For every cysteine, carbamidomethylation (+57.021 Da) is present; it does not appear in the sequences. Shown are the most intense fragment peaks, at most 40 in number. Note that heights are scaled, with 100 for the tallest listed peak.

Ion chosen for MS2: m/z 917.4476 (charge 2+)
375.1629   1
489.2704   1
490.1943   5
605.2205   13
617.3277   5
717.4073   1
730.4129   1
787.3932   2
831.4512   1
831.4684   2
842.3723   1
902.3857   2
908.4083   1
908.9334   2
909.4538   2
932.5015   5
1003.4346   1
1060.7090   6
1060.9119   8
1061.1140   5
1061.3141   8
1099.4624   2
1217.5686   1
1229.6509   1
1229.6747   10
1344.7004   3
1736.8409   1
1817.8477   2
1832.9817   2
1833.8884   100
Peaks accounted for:
- y4, 489.2704
- y5 +Q, 617.3277
- y6 +I, 730.4129
- y7 +T, 831.4512
- y8 +T, 932.5015
- y11 +PSI, 1229.6747
- y12 +D, 1344.7004
- y14++ +ND, 787.3932
- y15 +Y, 1736.8409
- b3 +PYN, 375.1629
- b4 +D, 490.1943
- b5 +D, 605.2205
- b8 +PSI, 902.3857
- b9 +T, 1003.4346
- b11 +TI, 1217.5686
- prec-NH3++, 908.9334
- prec, 1833.8884
Candidate peptides: {"PYNDDPSITTIQDINK": "99%"}
Modifications: none
Elemental formula: C79H124N20O30
Monoisotopic mass: 1832.8792 Da
Mass error: +0.8 ppm
Matched intensity: 79%

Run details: Source species: Chryseobacterium nematophagum. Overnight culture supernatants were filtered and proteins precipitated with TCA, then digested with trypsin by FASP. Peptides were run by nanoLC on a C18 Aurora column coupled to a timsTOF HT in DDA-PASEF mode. The sample: material: culture supernatant (secreted proteins); genotype: wild type; time: overnight culture; extract: TCA precipitation. Enzymatic digestion was performed using trypsin. The mass spectrometer was timsTOF HT.